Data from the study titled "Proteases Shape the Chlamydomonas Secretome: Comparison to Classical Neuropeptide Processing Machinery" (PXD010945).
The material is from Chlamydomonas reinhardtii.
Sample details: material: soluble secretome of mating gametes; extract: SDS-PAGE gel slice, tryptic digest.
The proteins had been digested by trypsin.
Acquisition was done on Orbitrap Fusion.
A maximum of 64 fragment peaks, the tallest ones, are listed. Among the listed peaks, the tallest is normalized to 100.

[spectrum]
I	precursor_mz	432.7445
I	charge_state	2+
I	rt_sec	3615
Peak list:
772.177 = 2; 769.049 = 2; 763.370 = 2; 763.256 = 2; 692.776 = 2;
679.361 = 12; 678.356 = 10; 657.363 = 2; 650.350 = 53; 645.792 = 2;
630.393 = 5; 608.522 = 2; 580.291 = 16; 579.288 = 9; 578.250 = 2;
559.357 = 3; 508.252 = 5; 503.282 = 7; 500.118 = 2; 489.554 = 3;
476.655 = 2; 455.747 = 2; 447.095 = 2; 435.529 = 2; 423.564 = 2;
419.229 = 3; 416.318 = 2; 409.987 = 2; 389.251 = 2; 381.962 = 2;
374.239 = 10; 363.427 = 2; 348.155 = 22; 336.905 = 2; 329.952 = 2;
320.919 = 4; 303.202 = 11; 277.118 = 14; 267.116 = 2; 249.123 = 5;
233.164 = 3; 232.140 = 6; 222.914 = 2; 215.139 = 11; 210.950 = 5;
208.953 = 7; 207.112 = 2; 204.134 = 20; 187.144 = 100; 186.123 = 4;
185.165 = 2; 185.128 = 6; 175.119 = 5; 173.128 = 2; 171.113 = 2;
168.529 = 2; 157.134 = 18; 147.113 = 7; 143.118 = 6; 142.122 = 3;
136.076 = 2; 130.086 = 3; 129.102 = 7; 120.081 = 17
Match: TIFEAVGK
P(correct): 99%
Other contenders: n/a
Mods: none; Molecular formula: C40H65N9O12; Theoretical neutral mass: 863.4753 Da; Precursor error: -0.9 ppm; Taxon: Chlamydomonas reinhardtii; Neutral mass: 863.474 Da
Fragment annotation:
imm(F)	120.08
y1-H2O+	129.10
y1-NH3+	130.09
internal-AV-CO	143.12
y1+	147.11
internal-AV	171.11
y2-H2O+	186.12
a2+	187.14
y2+	204.13
b2+	215.14
internal-FE-CO	249.12
internal-FE	277.12
y3+	303.20
internal-FEA	348.16
y4+	374.24
y5+	503.28
y6+	650.35